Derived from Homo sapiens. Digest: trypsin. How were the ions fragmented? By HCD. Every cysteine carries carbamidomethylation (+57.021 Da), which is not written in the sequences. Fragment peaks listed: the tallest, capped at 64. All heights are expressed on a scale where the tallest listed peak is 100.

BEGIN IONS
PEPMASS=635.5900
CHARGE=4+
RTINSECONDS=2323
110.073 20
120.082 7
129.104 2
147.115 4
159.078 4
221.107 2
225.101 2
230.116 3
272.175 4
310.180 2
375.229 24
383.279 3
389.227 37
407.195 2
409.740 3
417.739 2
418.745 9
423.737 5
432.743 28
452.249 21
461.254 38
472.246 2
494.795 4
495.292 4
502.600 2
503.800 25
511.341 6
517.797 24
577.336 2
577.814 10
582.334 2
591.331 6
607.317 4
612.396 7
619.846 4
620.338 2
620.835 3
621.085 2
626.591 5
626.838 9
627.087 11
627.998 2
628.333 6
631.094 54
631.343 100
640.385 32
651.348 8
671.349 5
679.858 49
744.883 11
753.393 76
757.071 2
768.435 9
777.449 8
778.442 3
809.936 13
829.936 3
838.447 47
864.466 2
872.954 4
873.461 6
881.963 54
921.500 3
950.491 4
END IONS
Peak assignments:
| m/z | ion |
|---|---|
| 272.175 | y2+ |
| 577.814 | y10++ |
| 651.348 | y11++ |
| 679.858 | y12++ |
| 753.393 | y13++ |
| 502.600 | y13+++ |
| 809.936 | y14++ |
| 838.447 | y15++ |
| 881.963 | y16++ |
| 950.491 | y17++ |
| 383.279 | b3+ |
| 511.341 | b4+ |
| 640.385 | b5+ |
| 777.449 | b6+ |
| 389.227 | b6++ |
| 432.743 | b7++ |
| 921.500 | b8+ |
| 461.254 | b8++ |
| 517.797 | b9++ |
| 591.331 | b10++ |
| 619.846 | b11++ |
| 671.349 | y12-NH3++ |
| 744.883 | y13-NH3++ |
| 872.954 | y16-H2O++ |
| 423.737 | b7-H2O++ |
| 452.249 | b8-H2O++ |
| 631.094 | precursor-H2O++++ |
| 631.343 | precursor-NH3++++ |
| 225.101 | internal-HS |
| 110.073 | immonium H |
| 120.082 | immonium F |
| 873.461 | y16-H2O++ isotope |
Top candidate: RLLQEHSGIFGFSVSHTTRNPR, probability 99%
Elemental formula: C111H175N37O32
Monoisotopic mass: 2538.3204 Da
Precursor mass error: +4.1 ppm
Share of listed intensity explained: 81%
Bonds covered: 11 of 21
Source protein: Guanylate kinase (GUK1, Q16774)
Residues: 23-44
Species: Homo sapiens